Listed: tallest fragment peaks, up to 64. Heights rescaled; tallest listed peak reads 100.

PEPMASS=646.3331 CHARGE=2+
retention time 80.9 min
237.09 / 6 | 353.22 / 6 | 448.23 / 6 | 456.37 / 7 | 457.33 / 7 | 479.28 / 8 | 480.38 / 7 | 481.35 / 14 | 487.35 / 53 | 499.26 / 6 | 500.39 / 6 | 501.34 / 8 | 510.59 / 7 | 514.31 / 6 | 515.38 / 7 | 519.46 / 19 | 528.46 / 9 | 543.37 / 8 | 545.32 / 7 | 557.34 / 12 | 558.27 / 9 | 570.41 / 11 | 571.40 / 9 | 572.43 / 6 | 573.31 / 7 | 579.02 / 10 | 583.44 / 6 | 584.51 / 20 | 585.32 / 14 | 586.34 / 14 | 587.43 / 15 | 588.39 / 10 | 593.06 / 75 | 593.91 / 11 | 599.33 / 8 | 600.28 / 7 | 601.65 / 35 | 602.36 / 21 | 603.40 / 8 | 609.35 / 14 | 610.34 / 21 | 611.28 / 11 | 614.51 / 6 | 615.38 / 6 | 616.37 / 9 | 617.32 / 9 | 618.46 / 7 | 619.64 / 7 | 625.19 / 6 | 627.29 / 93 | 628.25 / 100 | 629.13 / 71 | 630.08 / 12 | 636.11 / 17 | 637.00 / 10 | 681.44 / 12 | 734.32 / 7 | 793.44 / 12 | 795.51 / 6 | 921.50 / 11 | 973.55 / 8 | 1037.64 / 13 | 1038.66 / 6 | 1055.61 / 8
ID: EQIKSLNNQFA
Estimated probability: 99%
Modifications: none
Elemental formula: C56H90N16O19
Calculated monoisotopic mass: 1290.6568 Da
Precursor mass error: -4.0 ppm
Explained intensity: 20%
Bond coverage: 5 of 10
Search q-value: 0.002
From protein: Keratin, type II cytoskeletal 1 (KRT1, P04264)
Protein's organism: Homo sapiens
Termini: one end was not made by the enzyme
Peak identities: 593.06 is y5; 481.35 is b4-H2O; 1037.64 is b9-H2O; 793.44 is y7; 681.44 is b6-H2O; 921.50 is y8; 593.91 is y5 13C; 528.46 is b9(2+); 479.28 is y4; 1055.61 is b9; 237.09 is y2; 353.22 is b3-H2O; 499.26 is b4; 795.51 is b7-H2O

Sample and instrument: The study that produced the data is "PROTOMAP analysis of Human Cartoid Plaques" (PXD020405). Sample from Homo sapiens. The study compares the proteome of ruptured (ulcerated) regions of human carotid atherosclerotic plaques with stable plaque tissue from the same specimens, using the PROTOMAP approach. Sample conditions: material: carotid atherosclerotic plaque tissue; clinical group: carotid atherosclerosis; method: SDS-PAGE in-gel tryptic digest, label-free LC-MS/MS; fraction: gel band 12. The enzyme used for digestion was trypsin. The technique used to fragment the peptides was CID. Fragment masses are of low resolution, good to about 0.5 m/z.